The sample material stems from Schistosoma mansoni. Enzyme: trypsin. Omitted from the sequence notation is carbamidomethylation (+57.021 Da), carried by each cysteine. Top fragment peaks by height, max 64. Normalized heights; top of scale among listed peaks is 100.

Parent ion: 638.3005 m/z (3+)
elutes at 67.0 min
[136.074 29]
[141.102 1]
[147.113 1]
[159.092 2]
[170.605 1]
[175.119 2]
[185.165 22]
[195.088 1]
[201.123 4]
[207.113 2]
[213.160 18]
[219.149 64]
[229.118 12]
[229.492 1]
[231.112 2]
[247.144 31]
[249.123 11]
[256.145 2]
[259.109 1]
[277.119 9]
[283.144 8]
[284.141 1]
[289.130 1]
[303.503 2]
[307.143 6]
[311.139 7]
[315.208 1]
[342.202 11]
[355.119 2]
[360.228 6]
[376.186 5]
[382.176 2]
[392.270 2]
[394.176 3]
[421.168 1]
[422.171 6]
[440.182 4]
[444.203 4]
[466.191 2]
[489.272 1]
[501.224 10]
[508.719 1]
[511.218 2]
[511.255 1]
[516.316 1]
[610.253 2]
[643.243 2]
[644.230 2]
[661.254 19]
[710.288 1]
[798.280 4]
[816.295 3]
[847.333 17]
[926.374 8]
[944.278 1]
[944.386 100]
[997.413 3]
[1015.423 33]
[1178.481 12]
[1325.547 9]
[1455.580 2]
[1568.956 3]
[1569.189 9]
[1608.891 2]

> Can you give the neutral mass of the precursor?
(m/z − 1.00728) × 3 = 1911.880 Da.

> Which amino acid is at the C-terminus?
Lysine, symbol K.

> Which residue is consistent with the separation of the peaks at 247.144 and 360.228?
A gap of 113.084 fits leucine or isoleucine (L/I), residue mass 113.084.

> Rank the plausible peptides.
- FVLVEFYAPWCGHCK [almost certain]

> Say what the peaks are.
944.386 y7, 219.149 a2, 1015.423 y8, 247.144 b2, 136.074 imm. Y, 185.165 int. VL-CO, 661.254 y5, 213.160 int. VL, 847.333 y6, 229.118 int. VE, 1178.481 y9, 249.123 int. EF-CO, 342.202 int. LVE, 501.224 y4, 277.119 int. EF, 1325.547 y10, 283.144 int. FY-CO, 311.139 int. FY, 307.143 y2, 422.171 int. EFY-H2O, 360.228 b3, 376.186 int. VEF, 201.123 int. VE-CO, 444.203 y3, 440.182 int. EFY, 798.280 int. PWCGHC, 355.119 int. CGH, 159.092 imm. W, 644.230 y5-NH3, 382.176 int. FYA, 256.145 int. PW-CO, 511.218 int. EFYA, 489.272 int. LVEF, 259.109 int. EF-H2O, 195.088 int. GH, 147.113 y1, 289.130 y2-H2O, 284.141 int. PW

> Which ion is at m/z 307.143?
The peak at m/z 307.143 is assigned to y2, which represents the last 2 residues (CK), charge 1+.

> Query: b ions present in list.
b2 and b3.

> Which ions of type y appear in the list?
y1, y2, y3, y4, y5, y6, y7, y8, y9 and y10.